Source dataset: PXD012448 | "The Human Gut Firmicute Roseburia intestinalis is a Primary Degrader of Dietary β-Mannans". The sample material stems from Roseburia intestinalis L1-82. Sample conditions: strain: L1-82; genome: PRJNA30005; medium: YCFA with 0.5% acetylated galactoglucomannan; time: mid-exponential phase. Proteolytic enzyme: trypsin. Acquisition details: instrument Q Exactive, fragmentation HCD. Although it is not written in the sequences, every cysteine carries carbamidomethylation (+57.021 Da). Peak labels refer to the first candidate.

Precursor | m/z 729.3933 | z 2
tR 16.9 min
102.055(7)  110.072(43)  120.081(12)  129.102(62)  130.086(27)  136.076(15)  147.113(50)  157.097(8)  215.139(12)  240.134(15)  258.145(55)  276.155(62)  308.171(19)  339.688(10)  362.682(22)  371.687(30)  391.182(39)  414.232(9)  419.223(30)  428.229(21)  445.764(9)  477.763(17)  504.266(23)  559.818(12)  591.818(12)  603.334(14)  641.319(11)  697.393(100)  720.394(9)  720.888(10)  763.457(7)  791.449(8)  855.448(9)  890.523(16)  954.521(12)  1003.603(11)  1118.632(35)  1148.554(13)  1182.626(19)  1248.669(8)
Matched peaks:
imm. E	102.055
imm. H	110.072
y1-H2O	129.102
y1-NH3	130.086
y1	147.113
int IT	215.139
y2-H2O	258.145
y2	276.155
b6-H2O²⁺	362.682
b6²⁺	371.687
b7-H2O²⁺	419.223
b7²⁺	428.229
b8²⁺	477.763
y4	504.266
b10²⁺	591.818
y5	603.334
b5	641.319
p-CH4SO²⁺	697.393
b7-CH4SO	791.449
b7	855.448
b8-CH4SO	890.523
b8	954.521
b9-CH4SO	1003.603
b10-CH4SO	1118.632
b10	1182.626
Interpretation: RM(ox)SHITIVLDEK
Assignment confidence: high, 99%
Other candidates: none in contention
Chemical formula: C62H108N18O20S | Source protein: Large ribosomal subunit protein uL22 (rplV, C7GD00) | Position in protein: 117-128 | Precursor neutral mass: 1456.772 Da